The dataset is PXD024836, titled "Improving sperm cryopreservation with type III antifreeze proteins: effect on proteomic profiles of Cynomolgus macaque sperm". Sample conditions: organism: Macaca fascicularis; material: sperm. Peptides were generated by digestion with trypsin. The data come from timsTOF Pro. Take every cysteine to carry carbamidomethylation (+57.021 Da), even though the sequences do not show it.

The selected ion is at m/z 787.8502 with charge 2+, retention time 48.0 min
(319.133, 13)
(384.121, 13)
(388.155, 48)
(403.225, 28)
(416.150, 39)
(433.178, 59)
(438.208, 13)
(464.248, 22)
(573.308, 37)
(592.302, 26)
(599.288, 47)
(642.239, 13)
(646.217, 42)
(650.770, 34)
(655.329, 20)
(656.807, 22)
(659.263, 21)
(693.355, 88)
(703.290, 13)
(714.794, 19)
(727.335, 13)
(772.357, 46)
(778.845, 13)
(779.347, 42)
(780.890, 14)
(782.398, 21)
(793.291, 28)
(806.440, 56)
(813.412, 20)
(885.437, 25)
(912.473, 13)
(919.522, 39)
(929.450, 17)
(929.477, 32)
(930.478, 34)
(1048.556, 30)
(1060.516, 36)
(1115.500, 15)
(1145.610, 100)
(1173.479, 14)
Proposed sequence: FDDHMFHIEGAQK
Chance of being right: 99%
Close rivals: none in contention
Mods: none
Theoretical neutral mass: 1573.6984 Da
Precursor error: -7.9 ppm
Matched intensity: 37%
Bonds covered: 8 of 12
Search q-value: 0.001
Precursor neutral mass: 1573.686 Da
Order not shown by the fragments: F1-D2, H7-E9, G10-A11
Explained peaks: 388.155 b6-H2O²⁺ | 403.225 y4 | 599.288 y10²⁺ | 646.217 b5 | 650.770 b11²⁺ | 656.807 y11²⁺ | 714.794 b12²⁺ | 778.845 precursor-H2O²⁺ | 779.347 precursor-NH3²⁺ | 782.398 y7 | 793.291 b6 | 912.473 y8-NH3 | 929.477 y8 | 930.478 y8 isotope | 1060.516 y9